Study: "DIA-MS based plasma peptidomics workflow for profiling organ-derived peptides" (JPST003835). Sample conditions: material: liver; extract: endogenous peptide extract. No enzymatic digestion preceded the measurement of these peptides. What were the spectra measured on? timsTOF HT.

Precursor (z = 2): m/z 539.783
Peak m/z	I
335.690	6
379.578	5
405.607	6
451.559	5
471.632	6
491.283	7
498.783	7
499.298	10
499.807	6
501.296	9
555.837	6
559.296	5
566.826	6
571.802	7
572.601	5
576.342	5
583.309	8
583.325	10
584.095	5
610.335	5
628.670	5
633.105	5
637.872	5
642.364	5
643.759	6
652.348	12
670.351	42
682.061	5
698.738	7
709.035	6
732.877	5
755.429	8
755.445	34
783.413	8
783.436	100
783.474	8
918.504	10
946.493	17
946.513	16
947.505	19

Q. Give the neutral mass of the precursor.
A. Subtract 1.00728 from the m/z and multiply the result by 2: 1077.551 Da.

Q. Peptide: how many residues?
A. Peptide length = 9 residues.

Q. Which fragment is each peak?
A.
583.325: b5
670.351: b6
783.436: b7
946.493: b8
652.348: b6-H2O
755.445: a7
918.504: a8

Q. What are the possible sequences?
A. RESPLSLYN, 98%

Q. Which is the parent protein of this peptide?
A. Argininosuccinate synthase (Ass1, P16460), residues 363 to 371.

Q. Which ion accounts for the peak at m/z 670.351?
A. The signal at m/z 670.351 corresponds to b6, namely the first 6 residues (RESPLS), charge 1+.